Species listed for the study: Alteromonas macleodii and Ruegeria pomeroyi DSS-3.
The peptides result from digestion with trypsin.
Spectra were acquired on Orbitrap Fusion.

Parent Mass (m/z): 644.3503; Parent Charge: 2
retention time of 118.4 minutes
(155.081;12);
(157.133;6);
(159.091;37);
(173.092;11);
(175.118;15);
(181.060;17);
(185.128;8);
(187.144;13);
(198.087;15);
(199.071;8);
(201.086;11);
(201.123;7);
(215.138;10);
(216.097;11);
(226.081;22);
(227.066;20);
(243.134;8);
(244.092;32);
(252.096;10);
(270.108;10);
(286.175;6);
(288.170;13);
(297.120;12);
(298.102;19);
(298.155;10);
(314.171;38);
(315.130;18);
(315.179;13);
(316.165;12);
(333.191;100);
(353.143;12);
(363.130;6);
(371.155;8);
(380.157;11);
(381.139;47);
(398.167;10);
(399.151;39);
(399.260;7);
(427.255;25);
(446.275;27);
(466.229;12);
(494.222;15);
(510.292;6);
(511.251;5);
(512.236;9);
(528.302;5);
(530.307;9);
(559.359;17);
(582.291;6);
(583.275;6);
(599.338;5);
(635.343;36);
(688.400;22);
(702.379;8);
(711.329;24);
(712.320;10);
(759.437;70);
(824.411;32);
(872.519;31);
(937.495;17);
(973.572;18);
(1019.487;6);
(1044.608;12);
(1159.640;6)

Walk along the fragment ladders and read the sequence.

Charge 2+ and m/z 644.3503 put the neutral mass of the precursor at 1286.686 Da.

y series read C-terminus first; origin at water plus a proton (19.018):
y2 333.191: +314.173 = maybe K + W; order not shown
y3 446.275: +113.084 = L/I
y4 559.359: +113.084 = L/I
y5 688.400: +129.041 = E
y6 759.437: +71.037 = A
y7 872.519: +113.082 = L/I
y8 973.572: +101.053 = T
y9 1044.608: +71.036 = A
y10 1159.640: +115.032 = D
Taking the last y ion from MH+ leaves 128.05 = Q

b series | from N-terminus | start H+ (1.007):
b2 244.092: +243.085 = maybe D + Q, or E + N, or G + W; order not shown
b3 315.130: +71.038 = A

These steps get as far as QDATLAELL(314.173 Da), leaving the gaps open. Mass does not tell L from I, so L stands for either.

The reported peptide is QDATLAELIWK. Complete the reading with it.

314.173 Da is WK, whose residues add up to 314.174.
Whole peptide: calculated 1286.687 Da, measured 1286.686.

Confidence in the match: 0.99
Fragment annotation:
y2	333.191
y3	446.275
y4	559.359
y5	688.400
y6	759.437
y7	872.519
y8	973.572
y9	1044.608
y10	1159.640
b2	244.092
b3	315.130
y2-H2O	315.179
y2-NH3	316.165
b2-H2O	226.081
b2-NH3	227.066
b3-H2O	297.120
b3-NH3	298.102
b4-H2O	398.167
b4-NH3	399.151
b5-H2O	511.251
b5-NH3	512.236
b6-H2O	582.291
b6-NH3	583.275
b7-H2O	711.329
b7-NH3	712.320
b8-H2O	824.411
b9-H2O	937.495
a2	216.097
precursor-H2O++	635.343
internal AT-H2O	155.081
internal LA-CO	157.133
internal AT	173.092
internal LA	185.128
internal TL-CO	187.144
internal AE	201.086
internal TL	215.138
internal EL	243.134
internal ATL	286.175
internal LAE	314.171
internal LAEL	427.255
imm W	159.091